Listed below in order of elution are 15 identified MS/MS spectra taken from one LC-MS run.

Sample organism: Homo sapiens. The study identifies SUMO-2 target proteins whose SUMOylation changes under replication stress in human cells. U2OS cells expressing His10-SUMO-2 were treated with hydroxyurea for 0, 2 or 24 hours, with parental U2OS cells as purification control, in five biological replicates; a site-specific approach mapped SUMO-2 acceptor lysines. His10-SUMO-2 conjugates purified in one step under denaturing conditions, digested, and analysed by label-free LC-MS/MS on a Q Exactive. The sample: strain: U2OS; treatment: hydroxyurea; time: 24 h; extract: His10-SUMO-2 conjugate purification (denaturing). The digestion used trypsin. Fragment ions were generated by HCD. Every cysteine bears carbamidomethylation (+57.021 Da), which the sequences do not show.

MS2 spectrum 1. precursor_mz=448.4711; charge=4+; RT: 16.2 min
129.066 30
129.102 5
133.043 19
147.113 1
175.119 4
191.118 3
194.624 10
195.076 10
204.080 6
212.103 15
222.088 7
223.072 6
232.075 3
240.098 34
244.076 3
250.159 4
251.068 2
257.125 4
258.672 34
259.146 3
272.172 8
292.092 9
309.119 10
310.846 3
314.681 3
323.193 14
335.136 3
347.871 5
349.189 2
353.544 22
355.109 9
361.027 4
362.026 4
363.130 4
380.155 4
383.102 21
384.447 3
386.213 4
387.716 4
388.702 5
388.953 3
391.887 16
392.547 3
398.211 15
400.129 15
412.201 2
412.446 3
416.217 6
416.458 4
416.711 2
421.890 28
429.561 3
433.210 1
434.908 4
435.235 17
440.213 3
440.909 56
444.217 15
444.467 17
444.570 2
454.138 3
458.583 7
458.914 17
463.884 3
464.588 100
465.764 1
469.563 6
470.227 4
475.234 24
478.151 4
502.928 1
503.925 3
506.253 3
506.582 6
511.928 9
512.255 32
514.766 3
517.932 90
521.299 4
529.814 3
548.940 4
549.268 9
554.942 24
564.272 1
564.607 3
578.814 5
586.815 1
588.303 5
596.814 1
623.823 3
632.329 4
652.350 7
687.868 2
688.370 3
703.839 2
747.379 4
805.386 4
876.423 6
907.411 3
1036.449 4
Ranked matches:
- [Gln->pyro-Glu]-QQCAFDRKEEGRRK: fairly high, 90%
Bond coverage: 9 of 13 | Protein's organism: Homo sapiens | Order not shown by the fragments: Q1-Q2, R7-K8, G11-R13
What each peak is: 147.11 y1, 258.67 y4(2+), 323.19 y5(2+), 387.72 y6(2+), 529.81 y8(2+), 353.54 y8(3+), 391.89 y9(3+), 440.91 y10(3+), 464.59 y11(3+), 517.93 y12(3+), 388.70 y12(4+), 240.10 b2, 400.13 b3, 129.10 y1-18, 250.16 y4-17(2+), 314.68 y5-17(2+), 521.30 y8-17(2+), 578.81 y9-17(2+), 652.35 y10-17(2+), 687.87 y11-17(2+), 222.09 b2-18, 223.07 b2-17, 383.10 b3-17, 454.14 b4-17, 212.10 a2, 444.22 parent-17(4+), 204.08 CA-28 internal, 232.08 CA internal, 133.04 C(cam) immonium, 388.95 y12(4+)+i, 444.47 parent-17(4+)+i

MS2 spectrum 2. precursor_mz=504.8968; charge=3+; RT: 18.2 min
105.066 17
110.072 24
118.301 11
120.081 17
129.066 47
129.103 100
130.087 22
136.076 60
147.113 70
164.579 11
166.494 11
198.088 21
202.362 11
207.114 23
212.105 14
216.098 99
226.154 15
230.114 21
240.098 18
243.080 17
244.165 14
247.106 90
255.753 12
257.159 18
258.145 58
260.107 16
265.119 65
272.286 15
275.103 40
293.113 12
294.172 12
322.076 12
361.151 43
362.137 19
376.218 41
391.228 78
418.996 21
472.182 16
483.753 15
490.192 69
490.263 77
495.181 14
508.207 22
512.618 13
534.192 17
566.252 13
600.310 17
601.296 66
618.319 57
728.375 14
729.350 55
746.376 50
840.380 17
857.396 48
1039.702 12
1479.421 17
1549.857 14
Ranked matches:
- EYSQMQQQNTQK: high, 99%
Bond coverage: 7 of 11 | Protein's organism: Homo sapiens | Order not shown by the fragments: E1-Y2, S3-Q4, M5-Q6, T10-Q11
What each peak is: 147.11 y1, 376.22 y3, 490.26 y4, 618.32 y5, 746.38 y6, 293.11 b2, 508.21 b4, 129.10 y1-18, 130.09 y1-17, 257.16 y2-18, 258.15 y2-17, 600.31 y5-18, 601.30 y5-17, 728.38 y6-18, 729.35 y6-17, 857.40 y7-17, 275.10 b2-18, 362.14 b3-18, 490.19 b4-18, 265.12 a2, 198.09 SQ-18 internal, 212.11 TQ-18 internal, 216.10 SQ internal, 230.11 TQ internal, 260.11 QM internal, 136.08 Y immonium

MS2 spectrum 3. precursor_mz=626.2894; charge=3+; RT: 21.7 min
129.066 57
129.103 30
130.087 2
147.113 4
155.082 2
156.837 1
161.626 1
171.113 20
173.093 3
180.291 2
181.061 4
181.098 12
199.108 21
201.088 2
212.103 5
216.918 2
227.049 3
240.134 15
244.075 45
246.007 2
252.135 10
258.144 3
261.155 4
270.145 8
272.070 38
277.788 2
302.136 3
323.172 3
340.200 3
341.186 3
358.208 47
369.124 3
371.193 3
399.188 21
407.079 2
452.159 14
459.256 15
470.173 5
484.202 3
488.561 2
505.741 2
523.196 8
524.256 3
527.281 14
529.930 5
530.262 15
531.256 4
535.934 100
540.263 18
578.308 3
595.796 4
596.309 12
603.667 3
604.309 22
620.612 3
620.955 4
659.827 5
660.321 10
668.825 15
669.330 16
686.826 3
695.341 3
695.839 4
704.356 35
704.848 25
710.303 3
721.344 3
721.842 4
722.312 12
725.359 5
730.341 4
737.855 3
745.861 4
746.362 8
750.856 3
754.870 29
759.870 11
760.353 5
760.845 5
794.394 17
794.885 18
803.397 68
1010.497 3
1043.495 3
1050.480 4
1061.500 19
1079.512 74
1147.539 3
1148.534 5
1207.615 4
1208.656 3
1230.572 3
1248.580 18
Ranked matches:
- [Gln->pyro-Glu]-QCPTAEKPEQEHTPNK: high, 99%
Bond coverage: 12 of 15 | Protein's organism: Homo sapiens | Order not shown by the fragments: Q1-C2, P8-Q10
What each peak is: 147.11 y1, 261.16 y2, 358.21 y3, 459.26 y4, 596.31 y5, 725.36 y6, 1079.51 y9, 540.26 y9(2+), 1207.62 y10, 604.31 y10(2+), 668.83 y11(2+), 704.36 y12(2+), 754.87 y13(2+), 803.40 y14(2+), 535.93 y14(3+), 272.07 b2, 369.12 b3, 470.17 b4, 129.10 y1-18, 130.09 y1-17, 340.20 y3-18, 341.19 y3-17, 578.31 y5-18, 1061.50 y9-18, 531.26 y9-18(2+), 595.80 y10-17(2+), 659.83 y11-18(2+), 660.32 y11-17(2+), 695.34 y12-18(2+), 695.84 y12-17(2+), 745.86 y13-18(2+), 746.36 y13-17(2+), 794.39 y14-18(2+), 794.89 y14-17(2+), 452.16 b4-18, 523.20 b5-18, 244.08 a2, 620.61 parent-17(3+), 155.08 TA-18 internal, 171.11 PT-28 internal, 173.09 TA internal, 181.10 PT-18 internal, 199.11 PT internal, 201.09 AE internal, 212.10 PN internal, 240.13 EK-18 internal, 252.14 PTA-18 internal, 258.14 EK internal, 270.15 PTA internal, 302.14 TAE internal, 399.19 PTAE internal, 484.20 PEQE internal, 527.28 PTAEK internal, 722.31 PEQEHT internal, 669.33 y11(2+)+i

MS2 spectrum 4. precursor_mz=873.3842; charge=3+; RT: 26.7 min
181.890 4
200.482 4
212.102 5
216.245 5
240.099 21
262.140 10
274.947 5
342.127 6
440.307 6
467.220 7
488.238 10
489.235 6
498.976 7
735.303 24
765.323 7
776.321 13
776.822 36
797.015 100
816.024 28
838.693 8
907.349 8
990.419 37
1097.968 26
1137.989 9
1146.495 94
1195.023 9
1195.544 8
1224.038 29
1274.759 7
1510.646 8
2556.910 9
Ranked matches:
- ATGPPSQNSNIGTGRGSEGDCSPEDK: fairly high, 90%
Bond coverage: 10 of 25 | Protein's organism: Homo sapiens | Order not shown by the fragments: A1-T2, S6-Q7, N8-I11, G12-E18, G19-D20, C21-S22, P23-E24, D25-K26
What each peak is: 262.14 y2, 488.24 y4, 735.30 y6, 907.35 y8, 776.32 y15(2+), 990.42 y19(2+), 1097.97 y21(2+), 1146.50 y22(2+), 1195.02 y23(2+), 797.02 y23(3+), 816.02 y24(3+), 1137.99 y22-17(2+), 212.10 b3-18, 342.13 PED internal

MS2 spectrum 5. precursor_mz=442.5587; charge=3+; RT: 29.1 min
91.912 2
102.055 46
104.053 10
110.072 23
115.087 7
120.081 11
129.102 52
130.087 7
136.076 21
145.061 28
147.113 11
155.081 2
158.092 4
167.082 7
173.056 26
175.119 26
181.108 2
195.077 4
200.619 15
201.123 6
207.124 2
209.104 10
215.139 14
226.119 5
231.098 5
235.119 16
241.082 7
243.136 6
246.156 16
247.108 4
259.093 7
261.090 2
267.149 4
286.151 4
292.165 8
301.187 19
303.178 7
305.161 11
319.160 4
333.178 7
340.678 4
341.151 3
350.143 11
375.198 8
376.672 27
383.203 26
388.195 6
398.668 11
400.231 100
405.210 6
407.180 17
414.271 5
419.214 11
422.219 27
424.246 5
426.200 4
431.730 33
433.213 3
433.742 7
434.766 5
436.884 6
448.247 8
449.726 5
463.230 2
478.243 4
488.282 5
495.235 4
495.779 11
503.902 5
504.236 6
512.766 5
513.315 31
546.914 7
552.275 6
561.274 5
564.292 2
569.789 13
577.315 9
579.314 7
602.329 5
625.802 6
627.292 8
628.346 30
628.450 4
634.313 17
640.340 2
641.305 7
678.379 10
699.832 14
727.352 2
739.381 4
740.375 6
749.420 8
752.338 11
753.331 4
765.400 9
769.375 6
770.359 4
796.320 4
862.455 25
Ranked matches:
- [Carbamyl]-EYKPHDIPQR: high, 99%
Bond coverage: 9 of 9 | Protein's organism: Homo sapiens | Order not shown by the fragments: none
What each peak is: 175.12 y1, 303.18 y2, 400.23 y3, 200.62 y3(2+), 513.32 y4, 628.35 y5, 765.40 y6, 383.20 y6(2+), 862.46 y7, 431.73 y7(2+), 495.78 y8(2+), 577.32 y9(2+), 173.06 b1, 407.18 b6(2+), 158.09 y1-17, 286.15 y2-17, 341.15 b5-17(2+), 796.32 b6-17, 398.67 b6-17(2+), 145.06 a1, 436.88 parent-17(3+), 207.12 PH-28 internal, 226.12 PQ internal, 235.12 PH internal, 292.17 YK internal, 350.14 PHD internal, 463.23 PHDI internal, 478.24 KPHD internal, 102.06 E immonium, 110.07 H immonium, 136.08 Y immonium, 201.12 y3(2+)+i

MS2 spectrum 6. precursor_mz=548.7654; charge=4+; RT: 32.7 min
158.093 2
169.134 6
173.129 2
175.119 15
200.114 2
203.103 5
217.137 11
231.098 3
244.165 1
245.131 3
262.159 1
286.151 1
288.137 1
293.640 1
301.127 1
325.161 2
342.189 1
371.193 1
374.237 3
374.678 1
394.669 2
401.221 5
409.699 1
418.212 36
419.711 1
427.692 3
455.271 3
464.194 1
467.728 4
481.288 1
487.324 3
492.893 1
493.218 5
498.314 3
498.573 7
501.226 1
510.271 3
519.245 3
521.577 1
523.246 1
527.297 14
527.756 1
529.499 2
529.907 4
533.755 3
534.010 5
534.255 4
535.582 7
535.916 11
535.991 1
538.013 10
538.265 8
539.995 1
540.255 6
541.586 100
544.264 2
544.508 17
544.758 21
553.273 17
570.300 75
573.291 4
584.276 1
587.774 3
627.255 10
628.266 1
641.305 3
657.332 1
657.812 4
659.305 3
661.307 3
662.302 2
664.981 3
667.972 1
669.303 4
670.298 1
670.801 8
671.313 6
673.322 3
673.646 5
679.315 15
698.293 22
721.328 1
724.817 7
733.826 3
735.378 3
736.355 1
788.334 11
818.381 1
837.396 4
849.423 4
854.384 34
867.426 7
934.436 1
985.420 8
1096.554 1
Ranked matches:
- [Carbamyl]-RAALDERYHSDFNRQDR: high, 99%
Bond coverage: 13 of 16 | Protein's organism: Homo sapiens | Order not shown by the fragments: S10-D11, F12-N13, Q15-D16
What each peak is: 175.12 y1, 418.21 y3, 519.25 y8(2+), 587.77 y9(2+), 669.30 y10(2+), 498.57 y11(3+), 541.59 y12(3+), 641.31 y15(3+), 664.98 y16(3+), 200.11 b1, 342.19 b3, 455.27 b4, 570.30 b5, 679.32 b11(2+), 540.26 b13(3+), 673.32 b16(3+), 158.09 y1-17, 671.31 y5-17, 818.38 y6-17, 409.70 y6-17(2+), 325.16 b3-17, 553.27 b5-17, 419.71 b7-17(2+), 670.30 b11-18(2+), 670.80 b11-17(2+), 544.26 parent-18(4+), 544.51 parent-17(4+), 286.15 ER internal, 371.19 AALD internal, 544.76 parent-17(4+)+i

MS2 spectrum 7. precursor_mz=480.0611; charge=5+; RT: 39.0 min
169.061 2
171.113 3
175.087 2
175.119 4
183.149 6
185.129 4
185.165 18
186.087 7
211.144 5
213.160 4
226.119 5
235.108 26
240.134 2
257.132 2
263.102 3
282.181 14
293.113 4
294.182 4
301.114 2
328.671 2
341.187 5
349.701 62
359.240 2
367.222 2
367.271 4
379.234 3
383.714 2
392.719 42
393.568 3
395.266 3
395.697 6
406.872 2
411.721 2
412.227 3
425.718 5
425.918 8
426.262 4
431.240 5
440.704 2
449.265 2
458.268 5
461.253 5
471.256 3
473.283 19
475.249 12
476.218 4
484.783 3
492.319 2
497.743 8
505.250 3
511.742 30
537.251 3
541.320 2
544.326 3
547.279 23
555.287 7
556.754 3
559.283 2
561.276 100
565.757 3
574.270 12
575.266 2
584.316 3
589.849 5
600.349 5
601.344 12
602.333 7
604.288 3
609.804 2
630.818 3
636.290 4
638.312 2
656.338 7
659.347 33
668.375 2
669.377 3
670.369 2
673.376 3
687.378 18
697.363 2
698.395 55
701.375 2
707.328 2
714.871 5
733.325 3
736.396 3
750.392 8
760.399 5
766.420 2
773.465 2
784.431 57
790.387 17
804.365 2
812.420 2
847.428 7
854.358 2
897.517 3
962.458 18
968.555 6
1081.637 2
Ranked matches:
- GDERRHEAAVPPLAIPSARPEK: high, 99%
Bond coverage: 11 of 21 | Protein's organism: Homo sapiens | Order not shown by the fragments: G1-E7, A18-K22
What each peak is: 600.35 y5, 687.38 y6, 784.43 y7, 392.72 y7(2+), 897.52 y8, 449.27 y8(2+), 968.56 y9, 484.78 y9(2+), 1081.64 y10, 541.32 y10(2+), 589.85 y11(2+), 393.57 y11(3+), 425.92 y12(3+), 440.70 b7(2+), 476.22 b8(2+), 511.74 b9(2+), 561.28 b10(2+), 609.80 b11(2+), 406.87 b11(3+), 714.87 b13(2+), 750.39 b14(2+), 766.42 y7-18, 383.71 y7-18(2+), 282.18 PLA internal, 294.18 VPP internal, 379.23 PPLA internal, 395.27 PLAI internal, 492.32 PPLAI internal

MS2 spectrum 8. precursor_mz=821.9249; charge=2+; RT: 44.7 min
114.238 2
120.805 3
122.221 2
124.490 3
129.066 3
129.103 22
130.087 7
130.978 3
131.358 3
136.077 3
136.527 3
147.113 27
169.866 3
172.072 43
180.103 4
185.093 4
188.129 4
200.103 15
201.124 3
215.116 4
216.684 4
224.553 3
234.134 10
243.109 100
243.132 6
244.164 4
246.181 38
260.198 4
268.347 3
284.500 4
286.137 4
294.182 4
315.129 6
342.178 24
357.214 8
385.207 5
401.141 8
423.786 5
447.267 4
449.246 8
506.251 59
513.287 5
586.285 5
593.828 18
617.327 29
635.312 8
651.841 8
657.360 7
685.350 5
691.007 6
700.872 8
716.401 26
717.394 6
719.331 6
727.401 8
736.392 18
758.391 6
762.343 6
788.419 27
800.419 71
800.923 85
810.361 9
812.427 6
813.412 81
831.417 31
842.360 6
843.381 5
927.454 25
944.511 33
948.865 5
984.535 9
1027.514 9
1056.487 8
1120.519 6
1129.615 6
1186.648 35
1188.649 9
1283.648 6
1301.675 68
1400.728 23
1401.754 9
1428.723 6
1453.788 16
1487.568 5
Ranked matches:
- [Carbamyl]-GAAVDGGKLDVGNAEVK: high, 99%
Bond coverage: 11 of 16 | Protein's organism: Homo sapiens | Order not shown by the fragments: G1-A2, G7-K8, G12-E15
What each peak is: 147.11 y1, 246.18 y2, 617.33 y6, 716.40 y7, 831.42 y8, 944.51 y9, 1129.62 y11, 1186.65 y12, 593.83 y12(2+), 1301.68 y13, 1400.73 y14, 700.87 y14(2+), 736.39 y15(2+), 172.07 b2, 243.11 b3, 342.18 b4, 812.43 b9, 927.45 b10, 129.10 y1-18, 130.09 y1-17, 357.21 y3-18, 1283.65 y13-18, 1453.79 y15-18, 215.12 a3, 813.41 parent-17(2+), 315.13 NAE internal, 385.21 LDVG internal

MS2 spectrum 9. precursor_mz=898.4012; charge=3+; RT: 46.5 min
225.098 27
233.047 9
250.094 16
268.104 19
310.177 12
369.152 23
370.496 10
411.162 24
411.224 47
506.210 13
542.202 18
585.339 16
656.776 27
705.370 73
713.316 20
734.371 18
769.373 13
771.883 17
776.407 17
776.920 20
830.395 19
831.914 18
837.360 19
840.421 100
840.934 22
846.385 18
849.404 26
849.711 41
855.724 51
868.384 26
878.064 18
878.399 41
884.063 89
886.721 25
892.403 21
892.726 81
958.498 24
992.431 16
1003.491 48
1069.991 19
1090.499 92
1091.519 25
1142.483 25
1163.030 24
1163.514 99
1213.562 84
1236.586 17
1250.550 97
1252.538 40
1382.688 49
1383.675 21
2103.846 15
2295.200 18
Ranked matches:
- [Carbamyl]-SHTGERPFQCSLCSYASRDTYK: fairly high, 90%
Bond coverage: 8 of 21 | Protein's organism: Homo sapiens | Order not shown by the fragments: S1-H2, G4-E5, R6-L12, C13-S14, A16-D19, Y21-K22
What each peak is: 310.18 y2, 411.22 y3, 840.42 y7, 1003.49 y8, 1250.55 y10, 1069.99 y17(2+), 1163.03 y19(2+), 268.10 b2, 369.15 b3, 250.09 b2-18, 656.78 b11-18(2+), 713.32 b12-18(2+), 892.40 parent-18(3+), 892.73 parent-17(3+)

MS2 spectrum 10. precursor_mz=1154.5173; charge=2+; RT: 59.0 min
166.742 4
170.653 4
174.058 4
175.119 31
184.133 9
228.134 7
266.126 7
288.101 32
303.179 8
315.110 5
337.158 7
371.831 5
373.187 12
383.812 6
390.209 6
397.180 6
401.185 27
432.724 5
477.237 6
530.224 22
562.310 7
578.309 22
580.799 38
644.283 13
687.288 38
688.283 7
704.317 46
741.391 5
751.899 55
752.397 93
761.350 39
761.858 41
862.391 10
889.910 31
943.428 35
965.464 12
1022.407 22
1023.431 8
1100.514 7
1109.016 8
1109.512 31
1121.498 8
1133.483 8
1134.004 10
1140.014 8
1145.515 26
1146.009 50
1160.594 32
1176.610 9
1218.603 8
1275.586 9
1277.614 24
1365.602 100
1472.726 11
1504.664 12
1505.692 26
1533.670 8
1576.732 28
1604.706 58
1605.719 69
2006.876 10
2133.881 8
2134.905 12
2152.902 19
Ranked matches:
- [Acetyl]-MNLEQERPFVCSAPGCSQR: high, 99%
Bond coverage: 14 of 18 | Protein's organism: Homo sapiens | Order not shown by the fragments: Q5-E6, P8-F9, P14-C16
What each peak is: 175.12 y1, 303.18 y2, 390.21 y3, 704.32 y6, 862.39 y8, 1022.41 y9, 1121.50 y10, 1365.60 y12, 761.35 y13(2+), 889.91 y15(2+), 174.06 b1, 288.10 b2, 401.19 b3, 530.22 b4, 943.43 b7, 1533.67 b12, 1604.71 b13, 2133.88 b18, 687.29 y6-17, 1504.66 y13-17, 373.19 a3, 1505.69 a12, 1576.73 a13, 1145.52 parent-18(2+), 1146.01 parent-17(2+), 228.13 NL internal, 315.11 PGC internal, 761.86 y13(2+)+i, 1605.72 b13+i

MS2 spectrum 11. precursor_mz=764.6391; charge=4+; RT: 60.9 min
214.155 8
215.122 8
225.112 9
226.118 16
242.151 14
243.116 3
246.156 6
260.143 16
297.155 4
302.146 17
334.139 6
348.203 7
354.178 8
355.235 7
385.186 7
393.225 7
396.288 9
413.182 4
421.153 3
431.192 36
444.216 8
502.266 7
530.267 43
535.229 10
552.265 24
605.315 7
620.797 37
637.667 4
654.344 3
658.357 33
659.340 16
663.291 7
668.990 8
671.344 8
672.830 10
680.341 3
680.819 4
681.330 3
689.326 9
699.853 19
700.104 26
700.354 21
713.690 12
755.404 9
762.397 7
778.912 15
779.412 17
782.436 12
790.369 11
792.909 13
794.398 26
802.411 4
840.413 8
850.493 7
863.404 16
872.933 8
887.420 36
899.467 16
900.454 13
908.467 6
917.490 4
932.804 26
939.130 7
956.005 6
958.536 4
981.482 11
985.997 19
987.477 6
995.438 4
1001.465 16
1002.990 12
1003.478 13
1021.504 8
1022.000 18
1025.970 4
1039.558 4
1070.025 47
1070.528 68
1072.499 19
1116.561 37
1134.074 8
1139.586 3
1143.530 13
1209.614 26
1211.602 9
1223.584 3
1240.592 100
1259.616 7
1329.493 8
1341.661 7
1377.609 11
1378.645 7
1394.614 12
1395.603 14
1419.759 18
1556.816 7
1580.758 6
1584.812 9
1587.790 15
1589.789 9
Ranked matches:
- MKPGFEVKPPELDPLHPAANPMEHFAR: high, 99%
Bond coverage: 15 of 26 | Protein's organism: Homo sapiens | Order not shown by the fragments: M1-K2, G4-V7, P10-D13, P14-L15, M22-H24, A26-R27
What each peak is: 246.16 y2, 393.23 y3, 790.37 y6, 887.42 y7, 444.22 y7(2+), 1001.47 y8, 1072.50 y9, 1143.53 y10, 1240.59 y11, 620.80 y11(2+), 689.33 y12(2+), 1587.79 y14, 794.40 y14(2+), 1021.50 y18(2+), 681.33 y18(3+), 1070.03 y19(2+), 713.69 y19(3+), 1134.07 y20(2+), 900.45 y24(3+), 932.80 y25(3+), 699.85 y25(4+), 260.14 b2, 917.49 b8, 908.47 b16(2+), 680.82 y12-17(2+), 1341.66 y24-17(2+), 243.12 b2-17, 334.14 GFE internal, 348.20 PLH internal, 354.18 PAAN internal, 431.19 PGFE internal, 552.27 PPELD internal, 658.36 PGFEVK internal, 700.10 y25(4+)+i, 700.35 y25(4+)+2i, 1022.00 y18(2+)+i, 1070.53 y19(2+)+i

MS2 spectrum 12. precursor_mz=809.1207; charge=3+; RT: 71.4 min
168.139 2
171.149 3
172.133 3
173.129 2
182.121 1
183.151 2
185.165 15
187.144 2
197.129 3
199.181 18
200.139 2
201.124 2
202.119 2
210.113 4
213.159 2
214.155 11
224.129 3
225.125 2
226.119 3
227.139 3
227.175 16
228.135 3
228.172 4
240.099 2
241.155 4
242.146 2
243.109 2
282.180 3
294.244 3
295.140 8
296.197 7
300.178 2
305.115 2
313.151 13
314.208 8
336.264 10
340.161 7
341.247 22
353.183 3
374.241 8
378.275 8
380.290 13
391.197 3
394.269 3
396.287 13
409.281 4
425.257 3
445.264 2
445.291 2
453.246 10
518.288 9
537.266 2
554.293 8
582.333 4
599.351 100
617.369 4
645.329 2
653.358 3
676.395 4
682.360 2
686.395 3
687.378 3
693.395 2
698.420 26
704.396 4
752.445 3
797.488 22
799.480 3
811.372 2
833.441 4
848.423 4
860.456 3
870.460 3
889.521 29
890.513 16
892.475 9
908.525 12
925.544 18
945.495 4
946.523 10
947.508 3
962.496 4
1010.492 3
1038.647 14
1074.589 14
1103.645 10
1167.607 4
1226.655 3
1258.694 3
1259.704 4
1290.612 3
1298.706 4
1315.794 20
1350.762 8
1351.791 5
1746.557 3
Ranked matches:
- IIINYSLEQPSQLQVVPQNLK picked at isotope +1: fairly high, 85%
- something unlisted: very low, 15%
Bond coverage: 10 of 20 | Protein's organism: Homo sapiens | Order not shown by the fragments: I3-Y5, L7-E8, P10-L13, P17-Q18, N19-K21
What each peak is: 374.24 y3, 599.35 y5, 300.18 y5(2+), 698.42 y6, 797.49 y7, 925.54 y8, 1350.76 y12, 227.18 b2, 617.37 b5, 704.40 b6, 946.52 b8, 1074.59 b9, 582.33 y5-17, 908.53 y8-17, 686.40 b6-18, 687.38 b6-17, 799.48 b7-18, 199.18 a2, 173.13 SL-28 internal, 197.13 VP internal, 200.14 IN-28 internal, 201.12 SL internal, 226.12 QP internal, 228.14 IN internal, 243.11 QN internal, 295.14 QPS-18 internal, 296.20 VVP internal, 313.15 QPS internal, 340.16 PQN internal, 391.20 INY internal, 453.25 PQNL internal, 554.29 PSQLQ internal, 653.36 PSQLQV internal

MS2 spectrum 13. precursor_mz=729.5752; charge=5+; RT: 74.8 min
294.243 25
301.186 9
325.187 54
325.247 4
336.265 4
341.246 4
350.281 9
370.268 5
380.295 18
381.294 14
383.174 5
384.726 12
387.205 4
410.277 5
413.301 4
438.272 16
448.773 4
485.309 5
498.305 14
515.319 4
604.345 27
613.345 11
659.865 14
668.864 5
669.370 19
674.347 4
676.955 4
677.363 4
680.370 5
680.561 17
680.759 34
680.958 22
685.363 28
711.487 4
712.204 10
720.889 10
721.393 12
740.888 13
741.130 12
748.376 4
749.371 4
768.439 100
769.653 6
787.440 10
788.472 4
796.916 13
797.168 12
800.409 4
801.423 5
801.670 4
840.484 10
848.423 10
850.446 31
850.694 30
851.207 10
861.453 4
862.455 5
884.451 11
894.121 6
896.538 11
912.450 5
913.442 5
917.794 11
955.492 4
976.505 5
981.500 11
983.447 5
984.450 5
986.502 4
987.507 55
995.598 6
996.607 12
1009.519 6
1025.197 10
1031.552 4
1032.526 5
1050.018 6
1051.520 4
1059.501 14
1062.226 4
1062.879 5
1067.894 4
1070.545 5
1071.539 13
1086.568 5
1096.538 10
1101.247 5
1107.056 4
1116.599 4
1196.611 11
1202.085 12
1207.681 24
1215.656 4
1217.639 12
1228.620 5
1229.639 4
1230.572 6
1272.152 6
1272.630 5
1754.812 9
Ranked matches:
- NMPVQLPLAHSGWLFKEENDEPDVKPWLAGPK picked at isotope +1: fairly high, 85%
- something unlisted: very low, 15%
Bond coverage: 14 of 31 | Protein's organism: Homo sapiens | Order not shown by the fragments: N1-V4, P7-L14, E17-N19, P22-D23, P26-W27, L28-A29, G30-K32
What each peak is: 301.19 y3, 485.31 y5, 768.44 y7, 384.73 y7(2+), 896.54 y8, 448.77 y8(2+), 995.60 y9, 498.31 y9(2+), 1207.68 y11, 604.35 y11(2+), 668.86 y12(2+), 912.45 y16(2+), 976.51 y17(2+), 1050.02 y18(2+), 987.51 y26(3+), 1025.20 y27(3+), 1067.89 y28(3+), 1096.54 b19(2+), 659.87 y12-18(2+), 1228.62 b12-17, 325.19 PVQ internal, 438.27 PVQL internal, 669.37 y12(2+)+i, 996.61 y9+i

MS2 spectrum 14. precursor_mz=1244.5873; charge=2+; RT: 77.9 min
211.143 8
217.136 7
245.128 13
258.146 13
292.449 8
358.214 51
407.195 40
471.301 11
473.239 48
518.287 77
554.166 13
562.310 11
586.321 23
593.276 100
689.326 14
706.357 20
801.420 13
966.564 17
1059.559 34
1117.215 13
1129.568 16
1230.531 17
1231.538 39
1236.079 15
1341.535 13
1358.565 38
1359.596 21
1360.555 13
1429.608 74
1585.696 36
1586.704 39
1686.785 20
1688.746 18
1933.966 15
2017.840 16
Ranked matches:
- LPFLDSQTGVAQSNCYIWMEK picked at isotope +1: fairly high, 85%
- something unlisted: very low, 15%
Bond coverage: 12 of 20 | Protein's organism: Homo sapiens | Order not shown by the fragments: L1-P2, S6-Q7, G9-V10, S13-Y16, M19-K21
What each peak is: 407.20 y3, 593.28 y4, 706.36 y5, 1230.53 y9, 1358.57 y10, 1429.61 y11, 1585.70 y13, 1686.79 y14, 211.14 b2, 358.21 b3, 471.30 b4, 586.32 b5, 801.42 b7, 1129.57 b11, 258.15 y2-18, 689.33 y5-17, 1341.54 y10-17, 245.13 PF internal, 473.24 PFLD internal, 1231.54 y9+i, 1586.70 y13+i

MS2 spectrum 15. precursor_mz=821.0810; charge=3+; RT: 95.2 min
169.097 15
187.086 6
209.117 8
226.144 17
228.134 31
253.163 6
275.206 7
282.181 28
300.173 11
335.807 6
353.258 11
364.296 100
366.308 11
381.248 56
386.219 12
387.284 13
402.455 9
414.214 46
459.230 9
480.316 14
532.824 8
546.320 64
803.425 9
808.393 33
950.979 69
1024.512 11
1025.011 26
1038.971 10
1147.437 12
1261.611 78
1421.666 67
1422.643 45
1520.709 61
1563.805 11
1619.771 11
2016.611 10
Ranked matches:
- [Carbamyl]-ALWFPALVVCPDCSDEIAVKK: fairly high, 90%
Bond coverage: 7 of 20 | Protein's organism: Homo sapiens | Order not shown by the fragments: A1-L2, P5-L7, V9-C10, P11-V19
What each peak is: 275.21 y2, 1261.61 y11, 1520.71 y13, 1619.77 y14, 950.98 y17(2+), 1024.51 y18(2+), 228.13 b2, 414.21 b3, 386.22 a3, 169.10 PA internal, 282.18 PAL internal, 300.17 LW internal, 381.25 PALV internal, 480.32 PALVV internal